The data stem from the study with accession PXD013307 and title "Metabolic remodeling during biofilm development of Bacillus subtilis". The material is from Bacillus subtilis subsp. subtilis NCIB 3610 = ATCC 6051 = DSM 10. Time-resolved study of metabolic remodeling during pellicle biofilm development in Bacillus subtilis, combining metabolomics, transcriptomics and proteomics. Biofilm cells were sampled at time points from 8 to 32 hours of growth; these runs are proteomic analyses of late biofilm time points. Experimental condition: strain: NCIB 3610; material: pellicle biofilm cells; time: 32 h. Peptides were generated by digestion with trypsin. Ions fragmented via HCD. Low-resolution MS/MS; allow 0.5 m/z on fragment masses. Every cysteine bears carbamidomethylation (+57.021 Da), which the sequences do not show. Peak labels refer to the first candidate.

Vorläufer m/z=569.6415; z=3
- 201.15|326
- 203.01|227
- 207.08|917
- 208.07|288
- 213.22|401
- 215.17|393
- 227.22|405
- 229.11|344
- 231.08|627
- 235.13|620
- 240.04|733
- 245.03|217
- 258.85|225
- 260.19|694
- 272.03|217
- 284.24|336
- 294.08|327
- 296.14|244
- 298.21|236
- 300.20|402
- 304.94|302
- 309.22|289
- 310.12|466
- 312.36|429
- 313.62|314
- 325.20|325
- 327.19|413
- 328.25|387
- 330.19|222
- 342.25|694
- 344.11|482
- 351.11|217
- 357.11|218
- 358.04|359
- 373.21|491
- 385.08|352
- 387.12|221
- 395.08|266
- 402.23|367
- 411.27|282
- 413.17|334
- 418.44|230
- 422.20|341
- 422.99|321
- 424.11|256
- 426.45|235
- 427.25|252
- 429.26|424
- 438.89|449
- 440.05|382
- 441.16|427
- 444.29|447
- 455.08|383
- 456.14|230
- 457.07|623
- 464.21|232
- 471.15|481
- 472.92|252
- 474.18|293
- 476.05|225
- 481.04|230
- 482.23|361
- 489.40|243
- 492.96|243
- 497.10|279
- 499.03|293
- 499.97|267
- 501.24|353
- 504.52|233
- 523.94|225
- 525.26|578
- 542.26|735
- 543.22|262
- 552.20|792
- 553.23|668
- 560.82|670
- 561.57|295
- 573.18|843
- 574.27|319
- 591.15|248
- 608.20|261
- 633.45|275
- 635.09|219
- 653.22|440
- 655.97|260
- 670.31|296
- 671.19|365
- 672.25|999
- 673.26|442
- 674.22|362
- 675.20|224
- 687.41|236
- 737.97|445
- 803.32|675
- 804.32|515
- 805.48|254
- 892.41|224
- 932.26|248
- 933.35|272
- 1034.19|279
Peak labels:
y5 633.45
b2 +TI 215.17
b4 +KN 457.07
b5^2+ +C 309.22
b9^2+ 481.04
b11^2+ +LA 573.18
y7^2+ or b7^2+ 402.23
Sequence: TIKNCSVTGLARCVK (prob. 0.95)
Formula: C70H127N23O22S2; Mass error: +3.5 ppm; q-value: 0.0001; Protein match: 2-isopropylmalate synthase (leuA, P94565); Protein positions: 63-77; Organism: Bacillus subtilis